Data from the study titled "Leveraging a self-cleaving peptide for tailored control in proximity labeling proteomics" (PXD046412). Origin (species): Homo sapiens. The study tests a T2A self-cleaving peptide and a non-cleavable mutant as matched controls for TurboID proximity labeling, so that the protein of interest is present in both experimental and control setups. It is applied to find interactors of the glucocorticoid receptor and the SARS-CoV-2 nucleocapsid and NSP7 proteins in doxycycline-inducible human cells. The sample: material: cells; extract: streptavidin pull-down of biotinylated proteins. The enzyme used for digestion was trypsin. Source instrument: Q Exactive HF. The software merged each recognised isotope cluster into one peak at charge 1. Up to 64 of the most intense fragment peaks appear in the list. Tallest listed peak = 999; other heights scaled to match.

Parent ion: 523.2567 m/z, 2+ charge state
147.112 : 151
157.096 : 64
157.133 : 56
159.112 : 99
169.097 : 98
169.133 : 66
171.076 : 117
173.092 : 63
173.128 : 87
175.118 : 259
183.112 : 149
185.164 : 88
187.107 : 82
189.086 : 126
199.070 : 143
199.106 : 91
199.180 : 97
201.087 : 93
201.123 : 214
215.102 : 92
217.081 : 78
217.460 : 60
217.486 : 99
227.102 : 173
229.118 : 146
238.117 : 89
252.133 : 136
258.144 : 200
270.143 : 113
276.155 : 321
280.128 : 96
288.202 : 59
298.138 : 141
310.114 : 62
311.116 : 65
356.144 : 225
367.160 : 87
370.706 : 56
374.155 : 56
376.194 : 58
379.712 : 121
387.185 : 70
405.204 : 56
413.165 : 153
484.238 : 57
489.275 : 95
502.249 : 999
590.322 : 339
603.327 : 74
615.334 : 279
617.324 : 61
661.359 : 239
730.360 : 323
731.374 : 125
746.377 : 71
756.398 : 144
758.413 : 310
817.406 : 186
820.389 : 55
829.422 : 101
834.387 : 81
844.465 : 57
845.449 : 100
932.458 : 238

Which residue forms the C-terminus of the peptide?
K, that is, lysine.

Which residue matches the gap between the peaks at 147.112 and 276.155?
The residue matching the gap of 129.043 is glutamate (E), residue mass 129.043.

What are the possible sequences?
ESVDLPEEK (confidence 0.99)

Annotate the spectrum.
147.112	y1
189.086	a2
199.070	b2-H2O
217.081	b2
258.144	y2-H2O
276.155	y2
298.138	b3-H2O
356.144	internal PEE
387.185	y3-H2O
413.165	b4-H2O
484.238	y4-H2O
502.249	y4
615.334	y5
730.360	y6
829.422	y7